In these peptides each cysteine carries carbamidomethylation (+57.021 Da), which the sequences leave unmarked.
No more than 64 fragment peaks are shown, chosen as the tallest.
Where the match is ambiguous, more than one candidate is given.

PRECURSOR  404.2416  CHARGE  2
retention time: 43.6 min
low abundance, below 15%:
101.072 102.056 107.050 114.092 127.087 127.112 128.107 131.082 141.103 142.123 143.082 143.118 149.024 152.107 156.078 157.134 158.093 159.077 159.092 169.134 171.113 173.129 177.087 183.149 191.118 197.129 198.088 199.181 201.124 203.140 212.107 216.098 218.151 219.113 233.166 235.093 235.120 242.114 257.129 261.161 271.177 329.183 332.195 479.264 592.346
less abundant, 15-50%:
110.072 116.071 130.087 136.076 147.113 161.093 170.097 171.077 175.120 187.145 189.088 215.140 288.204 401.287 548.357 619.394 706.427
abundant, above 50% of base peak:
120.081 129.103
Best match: TSAFLLR
Reliability: 0.99
Mods: none
Error: +4.5 ppm
Intensity explained: 37%
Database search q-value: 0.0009
Protein's organism: Equus caballus
What each peak is: 175.120 y1 +R, 288.204 y2 +L, 401.287 y3 +L, 548.357 y4 +F, 619.394 y5 +A, 706.427 y6 +S, 189.088 b2 +TS, 158.093 y1-NH3, 271.177 y2-NH3, 171.077 b2-H2O, 242.114 b3-H2O, 161.093 a2, 332.195 int AFL, 120.081 imm F

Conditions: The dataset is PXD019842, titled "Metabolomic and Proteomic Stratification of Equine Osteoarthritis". Sample: Equus caballus. Sample details: material: synovial fluid; extract: ProteoMiner depleted. Protease used: trypsin. Recorded on Q Exactive.